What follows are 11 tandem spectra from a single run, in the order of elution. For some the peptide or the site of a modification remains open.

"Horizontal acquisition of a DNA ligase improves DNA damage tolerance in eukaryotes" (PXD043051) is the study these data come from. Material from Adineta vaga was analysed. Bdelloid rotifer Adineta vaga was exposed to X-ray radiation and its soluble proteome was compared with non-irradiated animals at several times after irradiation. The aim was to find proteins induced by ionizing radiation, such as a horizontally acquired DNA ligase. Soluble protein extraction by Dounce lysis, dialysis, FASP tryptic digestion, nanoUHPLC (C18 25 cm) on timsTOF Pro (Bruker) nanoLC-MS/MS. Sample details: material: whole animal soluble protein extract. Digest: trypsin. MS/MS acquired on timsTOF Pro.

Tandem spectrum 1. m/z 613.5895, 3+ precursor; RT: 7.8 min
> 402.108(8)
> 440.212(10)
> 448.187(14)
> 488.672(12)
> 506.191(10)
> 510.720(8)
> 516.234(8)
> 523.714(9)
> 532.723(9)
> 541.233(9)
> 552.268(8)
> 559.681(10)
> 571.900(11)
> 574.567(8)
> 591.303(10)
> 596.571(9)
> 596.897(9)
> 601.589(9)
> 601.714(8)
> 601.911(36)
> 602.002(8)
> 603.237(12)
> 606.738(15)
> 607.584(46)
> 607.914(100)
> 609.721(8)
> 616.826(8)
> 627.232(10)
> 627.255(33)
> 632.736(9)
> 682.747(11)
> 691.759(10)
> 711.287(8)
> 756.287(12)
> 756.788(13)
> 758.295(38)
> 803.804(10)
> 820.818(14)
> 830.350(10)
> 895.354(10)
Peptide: QAKEEEDNHMEYC[Carbamidomethyl]R - 99%
Molecular formula: C73H111N23O29S2
Intensity explained: 56%
Cleavages seen: 7 of 13
Fragment ions: 607.91 parent-NH3^3 | 607.58 parent-H2O^3 | 758.30 y5 | 627.26 y4 | 448.19 y6^2 | 756.79 y11^2 M+1 | 756.29 y11^2 | 682.75 y10-H2O^2 | 440.21 b4-NH3 | 895.35 y6 | 627.23 y9^2 | 830.35 b7 | 691.76 y10^2 | 541.23 b9^2 | 532.72 b9-NH3^2

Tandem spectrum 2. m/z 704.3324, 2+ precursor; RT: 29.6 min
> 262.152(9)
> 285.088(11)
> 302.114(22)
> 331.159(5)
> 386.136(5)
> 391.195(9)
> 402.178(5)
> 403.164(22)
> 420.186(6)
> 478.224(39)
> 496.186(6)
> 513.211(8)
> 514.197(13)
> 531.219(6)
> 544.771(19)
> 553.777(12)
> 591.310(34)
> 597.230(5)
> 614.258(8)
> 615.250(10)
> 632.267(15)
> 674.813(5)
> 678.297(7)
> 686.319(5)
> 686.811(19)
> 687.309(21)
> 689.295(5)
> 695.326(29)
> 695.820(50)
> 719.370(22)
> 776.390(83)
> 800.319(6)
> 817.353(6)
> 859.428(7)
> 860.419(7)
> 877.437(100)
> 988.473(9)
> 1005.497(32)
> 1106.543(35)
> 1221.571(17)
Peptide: WDTQTGQLSESR - 99%
Molecular formula: C58H90N18O23
Intensity explained: 86%
Cleavages seen: 10 of 11
Fragment ions: 877.44 y8 | 776.39 y7 | 695.82 parent-NH3^2 | 478.22 y4 | 1106.54 y10 | 591.31 y5 | 1005.50 y9 | 695.33 parent-H2O^2 | 302.11 b2 | 403.16 b3 | 719.37 y6 | 544.77 y10-H2O^2 | 1221.57 y11 | 632.27 b5 | 514.20 b4-NH3 | 553.78 y10^2 | 391.20 y3 | 262.15 y2 | 988.47 y9-NH3 | 513.21 b4-H2O | 614.26 b5-H2O | 859.43 y8-H2O | 860.42 y8-NH3 | 800.32 b7-NH3 | 531.22 b4 | 817.35 b7 | 689.30 b6 | 331.16 int(TQT)

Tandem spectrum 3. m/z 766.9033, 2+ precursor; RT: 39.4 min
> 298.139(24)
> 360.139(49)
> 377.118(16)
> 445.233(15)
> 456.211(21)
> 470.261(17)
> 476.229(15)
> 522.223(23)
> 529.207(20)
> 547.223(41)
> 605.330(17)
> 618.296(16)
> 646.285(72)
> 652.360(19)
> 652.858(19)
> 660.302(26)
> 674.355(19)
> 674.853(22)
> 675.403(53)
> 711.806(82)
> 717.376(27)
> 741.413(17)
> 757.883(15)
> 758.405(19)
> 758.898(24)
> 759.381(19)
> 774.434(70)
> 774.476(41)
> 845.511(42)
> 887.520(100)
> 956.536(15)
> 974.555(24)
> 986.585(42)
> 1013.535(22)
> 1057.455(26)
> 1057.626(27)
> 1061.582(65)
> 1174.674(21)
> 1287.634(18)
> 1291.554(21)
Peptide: VSEC[Carbamidomethyl]AVIGLKDDVK - 99%
Molecular formula: C65H113N17O23S
Intensity explained: 42%
Cleavages seen: 7 of 13
Fragment ions: 887.52 y8 | 646.29 b6 | 774.43 y7 | 986.59 y9 | 547.22 b5 | 1057.63 y10 | 717.38 y13^2 | 298.14 b3-H2O | 529.21 b5-H2O | 759.38 b7 | 758.41 parent-NH3^2 | 1287.63 b12 | 618.30 a6 | 757.88 parent-H2O^2 | 476.23 y4

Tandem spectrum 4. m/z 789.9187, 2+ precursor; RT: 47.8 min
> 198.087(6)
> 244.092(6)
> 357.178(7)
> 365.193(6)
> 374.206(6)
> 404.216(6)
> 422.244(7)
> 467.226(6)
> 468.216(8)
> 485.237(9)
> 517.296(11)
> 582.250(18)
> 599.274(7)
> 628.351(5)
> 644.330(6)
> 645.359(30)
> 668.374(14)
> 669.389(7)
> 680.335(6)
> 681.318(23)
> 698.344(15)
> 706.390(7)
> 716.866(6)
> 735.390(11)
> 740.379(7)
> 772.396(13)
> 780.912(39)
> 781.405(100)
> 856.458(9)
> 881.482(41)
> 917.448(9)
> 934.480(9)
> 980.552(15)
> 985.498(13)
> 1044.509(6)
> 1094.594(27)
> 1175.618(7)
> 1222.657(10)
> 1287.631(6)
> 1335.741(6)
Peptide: QDLNNIVHQLEQK - 50% / QDLNNVIHQLEQK - 25%
Fragment ions under the best match: 781.41 parent-NH3^2 | 881.48 y7 | 780.91 parent-H2O^2 | 645.36 y5 | 681.32 b6-NH3 | 698.34 b6 | 668.37 y11^2 | 517.30 y4 | 1222.66 y10 | 934.48 b8 | 917.45 b8-NH3 | 357.18 b3 | 1175.62 b10 | 1335.74 y11 | 365.19 int(VHQ) | 244.09 b2 | 716.87 b12^2 | 680.34 b6-H2O | 404.22 y3 | 1287.63 b11-NH3

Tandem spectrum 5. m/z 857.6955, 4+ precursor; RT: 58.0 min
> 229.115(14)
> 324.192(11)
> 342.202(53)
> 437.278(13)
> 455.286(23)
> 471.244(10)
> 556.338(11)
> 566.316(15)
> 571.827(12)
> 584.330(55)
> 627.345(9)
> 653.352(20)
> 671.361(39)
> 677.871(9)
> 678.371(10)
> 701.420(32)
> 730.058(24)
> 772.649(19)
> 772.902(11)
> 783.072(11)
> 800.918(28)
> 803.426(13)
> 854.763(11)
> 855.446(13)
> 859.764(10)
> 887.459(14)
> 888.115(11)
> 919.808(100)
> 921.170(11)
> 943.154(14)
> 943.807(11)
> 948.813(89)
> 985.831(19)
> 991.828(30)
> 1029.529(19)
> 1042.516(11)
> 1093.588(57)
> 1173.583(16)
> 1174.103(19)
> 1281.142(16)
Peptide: EVLLESPVSQC[Carbamidomethyl]PQELLNHPDAQNKPGTVVTK - 90%
Molecular formula: C148H243N41O50S
Intensity explained: 73%
Cleavages seen: 13 of 30
Fragment ions: 919.81 y25^3 | 948.81 y26^3 | 1093.59 y20^2 | 584.33 b5 | 342.20 b3 | 671.36 b6 | 701.42 y7 | 991.83 y27^3 | 455.29 b4 | 653.35 b6-H2O | 1029.53 y28^3 | 1173.58 y21^2 | 1281.14 y23^2 | 566.32 b5-H2O | 887.46 y24^3 | 229.12 b2 | 803.43 y15^2 | 437.28 b4-H2O | 571.83 y11^2 | 324.19 b3-H2O | 556.34 a5 | 678.37 y13^2 M+1 | 677.87 y13^2

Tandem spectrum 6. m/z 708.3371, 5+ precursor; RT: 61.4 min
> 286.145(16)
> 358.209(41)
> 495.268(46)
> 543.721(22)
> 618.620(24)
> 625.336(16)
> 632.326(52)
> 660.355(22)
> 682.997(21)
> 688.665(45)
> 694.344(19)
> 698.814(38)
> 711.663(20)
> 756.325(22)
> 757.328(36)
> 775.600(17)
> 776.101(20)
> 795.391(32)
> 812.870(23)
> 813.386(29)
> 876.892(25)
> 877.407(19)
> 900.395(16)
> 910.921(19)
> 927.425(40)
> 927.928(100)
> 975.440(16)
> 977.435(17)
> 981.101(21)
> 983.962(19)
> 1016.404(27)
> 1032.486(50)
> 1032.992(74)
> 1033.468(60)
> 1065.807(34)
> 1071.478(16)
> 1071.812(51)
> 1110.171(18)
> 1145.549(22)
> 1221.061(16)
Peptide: VILDGVYNHSDSSSPLTQIDHDYWYHHNPK - 90%
Molecular formula: C159H225N43O50
Intensity explained: 52%
Cleavages seen: 13 of 29
Fragment ions: 1032.99 y16^2 M+1 | 632.33 y5 | 1071.81 y27^3 M+1 | 1032.49 y16^2 | 495.27 y4 | 688.67 y16^3 | 358.21 y3 | 927.43 y14^2 | 698.81 y10^2 | 795.39 y6 | 876.89 y13^2 | 618.62 y14^3 | 812.87 y12^2 | 756.33 y11^2 | 981.10 y24^3 | 983.96 y15^2 | 1071.48 y27^3 | 975.44 y15-NH3^2

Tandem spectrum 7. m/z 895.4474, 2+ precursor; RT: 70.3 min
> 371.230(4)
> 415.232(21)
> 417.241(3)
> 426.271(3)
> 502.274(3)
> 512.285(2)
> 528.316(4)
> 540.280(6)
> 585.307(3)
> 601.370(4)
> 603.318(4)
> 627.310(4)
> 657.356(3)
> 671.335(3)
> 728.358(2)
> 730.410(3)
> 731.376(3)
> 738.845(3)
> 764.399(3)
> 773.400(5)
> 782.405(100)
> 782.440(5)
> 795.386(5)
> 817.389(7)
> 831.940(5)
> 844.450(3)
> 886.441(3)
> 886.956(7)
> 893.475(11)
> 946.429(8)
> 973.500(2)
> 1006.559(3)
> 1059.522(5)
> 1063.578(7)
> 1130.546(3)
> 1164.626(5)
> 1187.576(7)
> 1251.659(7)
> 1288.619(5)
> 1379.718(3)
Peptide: SLIGMTGALEC[Carbamidomethyl]ELPNGK - 99%
Molecular formula: C75H128N20O26S2
Intensity explained: 33%
Cleavages seen: 12 of 16
Fragment ions: 415.23 y4 | 946.43 y8 | 817.39 y7 | 1187.58 y11 | 795.39 y15^2 | 1288.62 y12 | 1059.52 y9 | 603.32 b6 | 528.32 y5 | 371.23 b4 | 1130.55 y10 | 886.44 parent-H2O^2 | 731.38 b8 | 502.27 b5 | 585.31 b6-H2O | 844.45 b9 | 657.36 y6 | 738.85 y14^2 | 973.50 b10
Likely co-fragmented peptide: AGVPSGASTGIYEALELR (2+, m/z 895.97): 540.28 b7 | 601.37 y5 | 627.31 b8 | 728.36 b9 | 730.41 y6 | 893.48 y7 | 1006.56 y8 | 1063.58 y9 | 1164.63 y10 | 1251.66 y11 | 1379.72 y13

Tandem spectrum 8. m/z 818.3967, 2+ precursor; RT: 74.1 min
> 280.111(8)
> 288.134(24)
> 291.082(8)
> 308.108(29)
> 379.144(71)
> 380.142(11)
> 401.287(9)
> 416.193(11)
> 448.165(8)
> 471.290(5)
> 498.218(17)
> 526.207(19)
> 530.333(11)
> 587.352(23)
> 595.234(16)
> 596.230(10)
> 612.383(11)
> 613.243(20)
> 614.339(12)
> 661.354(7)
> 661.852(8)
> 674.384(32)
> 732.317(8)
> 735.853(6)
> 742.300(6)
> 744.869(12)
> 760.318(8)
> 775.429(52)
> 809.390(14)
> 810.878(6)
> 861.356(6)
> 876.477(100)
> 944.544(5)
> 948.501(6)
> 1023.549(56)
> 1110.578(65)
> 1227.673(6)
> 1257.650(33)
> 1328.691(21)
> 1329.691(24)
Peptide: FC[Carbamidomethyl]AFSFTTSGELIR - 99%
Molecular formula: C74H110N18O22S
Intensity explained: 83%
Cleavages seen: 11 of 13
Fragment ions: 876.48 y8 | 379.14 b3 | 1110.58 y10 | 1023.55 y9 | 775.43 y7 | 1257.65 y11 | 674.38 y6 | 308.11 b2 | 1329.69 y12 M+1 | 587.35 y5 | 1328.69 y12 | 613.24 b5 | 526.21 b4 | 498.22 a4 | 595.23 b5-H2O | 809.39 parent-H2O^2 | 744.87 y13^2 | 530.33 y4 | 401.29 y3 | 732.32 a6 | 280.11 a2 | 760.32 b6 | 742.30 b6-H2O | 861.36 b7 | 735.85 y13-H2O^2

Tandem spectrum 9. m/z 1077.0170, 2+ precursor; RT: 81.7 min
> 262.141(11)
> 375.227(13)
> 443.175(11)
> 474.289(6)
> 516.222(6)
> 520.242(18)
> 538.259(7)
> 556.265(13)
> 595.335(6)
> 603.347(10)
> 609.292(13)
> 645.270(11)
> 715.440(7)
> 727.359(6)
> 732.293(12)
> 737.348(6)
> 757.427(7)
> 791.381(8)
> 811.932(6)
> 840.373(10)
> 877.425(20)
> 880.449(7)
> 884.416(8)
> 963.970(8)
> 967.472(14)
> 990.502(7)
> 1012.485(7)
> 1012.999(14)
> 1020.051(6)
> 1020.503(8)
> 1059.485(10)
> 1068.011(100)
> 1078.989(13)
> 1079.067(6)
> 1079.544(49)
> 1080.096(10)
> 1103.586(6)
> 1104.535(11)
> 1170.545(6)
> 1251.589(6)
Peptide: EPETVAQFFHSYQDVLDK - 99%
Molecular formula: C98H141N23O32
Intensity explained: 49%
Cleavages seen: 10 of 17
Fragment ions: 1068.01 parent-H2O^2 | 967.47 y8 | 609.29 b6-H2O | 375.23 y3 | 556.27 b5 | 262.14 y2 | 1104.54 y9 | 840.37 b14^2 | 963.97 y16^2 | 884.42 b8-H2O | 1012.49 y17^2 | 880.45 y7 | 538.26 b5-H2O | 1251.59 y10 | 474.29 y4 | 737.35 b7-H2O | 516.22 int(HSYQ)

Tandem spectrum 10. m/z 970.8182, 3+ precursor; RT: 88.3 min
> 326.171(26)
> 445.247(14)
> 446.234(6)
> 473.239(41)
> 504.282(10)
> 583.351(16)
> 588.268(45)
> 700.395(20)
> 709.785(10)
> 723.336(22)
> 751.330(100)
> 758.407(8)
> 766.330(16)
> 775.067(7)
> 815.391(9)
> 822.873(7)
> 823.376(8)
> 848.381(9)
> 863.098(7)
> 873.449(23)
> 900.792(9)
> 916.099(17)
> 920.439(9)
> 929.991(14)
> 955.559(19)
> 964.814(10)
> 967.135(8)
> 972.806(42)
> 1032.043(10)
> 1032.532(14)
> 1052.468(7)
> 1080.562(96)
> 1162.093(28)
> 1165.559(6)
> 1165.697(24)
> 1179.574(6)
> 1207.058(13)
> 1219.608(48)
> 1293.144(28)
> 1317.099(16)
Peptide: DPLFDYPGFIASADFRPTIIDIGGGQK - 90%
Molecular formula: C135H200N32O40
Intensity explained: 63%
Cleavages seen: 8 of 26
Protein match: SHSP domain-containing protein (EDS130_LOCUS8484, A0A815BN49)
Fragment ions: 751.33 b6 | 1080.56 y21^2 | 1219.61 y23^2 | 588.27 b5 | 473.24 b4 | 1162.09 y22^2 | 1293.14 y24^2 | 326.17 b3 | 873.45 y17^2 | 723.34 a6 | 929.99 y18^2 | 1032.04 y20^2 | 964.81 parent-H2O^3 | 848.38 b7 | 1052.47 b9 | 1165.56 b10 | 446.23 y5

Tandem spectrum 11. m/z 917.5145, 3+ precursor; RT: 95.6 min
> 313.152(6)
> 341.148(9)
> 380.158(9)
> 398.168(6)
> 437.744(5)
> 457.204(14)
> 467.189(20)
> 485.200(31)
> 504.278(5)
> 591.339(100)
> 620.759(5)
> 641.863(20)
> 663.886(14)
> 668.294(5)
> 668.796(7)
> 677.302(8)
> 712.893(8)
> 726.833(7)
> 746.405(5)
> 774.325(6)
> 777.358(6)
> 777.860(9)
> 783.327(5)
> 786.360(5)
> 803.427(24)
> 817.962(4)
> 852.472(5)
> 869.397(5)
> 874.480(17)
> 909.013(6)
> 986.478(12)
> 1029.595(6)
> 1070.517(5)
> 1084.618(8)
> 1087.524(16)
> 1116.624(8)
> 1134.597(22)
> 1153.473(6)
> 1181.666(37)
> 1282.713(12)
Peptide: KVALSLESPQLSGNPLSIIGELTIDR - 60%
Fragment ions: 803.43 y7 | 663.89 y12^2 | 712.89 b14^2 | 1116.62 y10 | 1029.60 y9 | 909.01 b18-H2O^2 | 852.47 b17-H2O^2 | 504.28 y4 | 746.41 y6 | 817.96 b16^2